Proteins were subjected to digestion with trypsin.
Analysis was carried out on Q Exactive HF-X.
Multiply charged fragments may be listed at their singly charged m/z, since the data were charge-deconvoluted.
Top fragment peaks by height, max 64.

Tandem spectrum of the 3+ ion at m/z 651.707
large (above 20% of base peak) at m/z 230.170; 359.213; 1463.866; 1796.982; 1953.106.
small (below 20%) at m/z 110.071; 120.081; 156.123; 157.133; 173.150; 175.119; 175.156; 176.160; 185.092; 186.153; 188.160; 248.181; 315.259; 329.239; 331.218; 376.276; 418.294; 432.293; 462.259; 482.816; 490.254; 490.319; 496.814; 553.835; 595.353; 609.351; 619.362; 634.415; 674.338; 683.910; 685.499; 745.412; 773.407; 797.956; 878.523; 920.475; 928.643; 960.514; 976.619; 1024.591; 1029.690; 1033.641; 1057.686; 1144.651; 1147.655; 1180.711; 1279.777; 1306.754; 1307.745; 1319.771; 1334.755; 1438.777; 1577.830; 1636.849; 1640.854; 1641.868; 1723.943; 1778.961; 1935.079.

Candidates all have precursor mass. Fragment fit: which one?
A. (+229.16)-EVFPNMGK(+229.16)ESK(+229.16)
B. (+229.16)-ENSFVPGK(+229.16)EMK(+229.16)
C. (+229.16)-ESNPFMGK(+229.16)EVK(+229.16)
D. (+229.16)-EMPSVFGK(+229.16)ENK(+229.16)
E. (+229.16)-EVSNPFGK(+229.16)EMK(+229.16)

Pick D, (+229.16)-EMPSVFGK(+229.16)ENK(+229.16).

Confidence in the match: high
Labelled peaks: 120.081 [immonium F] | 230.170 [whole tag] | 331.218 [a1] | 359.213 [b1] | 376.276 [y1] | 462.259 [a2] | 490.254 [b2] | 490.319 [y2] | 619.362 [y3] | 674.338 [b4] | 683.910 [y8++] | 745.412 [a5] | 773.407 [b5] | 797.956 [y10++] | 920.475 [b6] | 976.619 [y4] | 1033.641 [y5] | 1180.711 [y6] | 1279.777 [y7] | 1306.754 [a8] | 1334.755 [b8] | 1463.866 [y9] | 1577.830 [b10] | 1953.106 [precursor]